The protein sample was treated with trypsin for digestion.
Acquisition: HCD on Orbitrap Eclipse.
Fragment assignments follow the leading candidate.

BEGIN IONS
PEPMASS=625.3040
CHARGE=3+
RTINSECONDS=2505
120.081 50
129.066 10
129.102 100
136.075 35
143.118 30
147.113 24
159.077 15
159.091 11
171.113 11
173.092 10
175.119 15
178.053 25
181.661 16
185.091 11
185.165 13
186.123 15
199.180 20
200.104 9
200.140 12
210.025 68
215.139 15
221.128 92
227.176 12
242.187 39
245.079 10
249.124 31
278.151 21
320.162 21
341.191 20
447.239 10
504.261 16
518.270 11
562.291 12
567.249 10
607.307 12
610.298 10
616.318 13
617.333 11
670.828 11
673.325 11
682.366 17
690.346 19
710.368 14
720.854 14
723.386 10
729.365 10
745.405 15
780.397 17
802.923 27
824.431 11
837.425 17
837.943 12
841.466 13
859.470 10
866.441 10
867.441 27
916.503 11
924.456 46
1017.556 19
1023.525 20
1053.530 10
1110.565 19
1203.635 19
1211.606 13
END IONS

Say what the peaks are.
y1-H2O: 129.10
a2: 221.13
immonium F: 120.08
y7: 924.46
immonium Y: 136.08
b2: 249.12
y1: 147.11
b3: 320.16
y8: 1023.53
y2: 341.19
y9: 1110.57
y5: 780.40
y6: 837.43
y3: 504.26
y10: 1211.61
y4: 617.33
y11++: 670.83

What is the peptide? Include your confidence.
* TFAVDETSVSGYIYH[+57.0215]K	good

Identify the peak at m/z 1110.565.
Ion y9 is the peak at m/z 1110.565: the last 9 residues (SVSGYIYHK), charge 1+.

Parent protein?
Regulator of nonsense transcripts 1 (Upf1, Q9EPU0), residues 435 to 450.

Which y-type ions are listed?
y1, y2, y3, y4, y5, y6, y7, y8, y9, y10 and y11.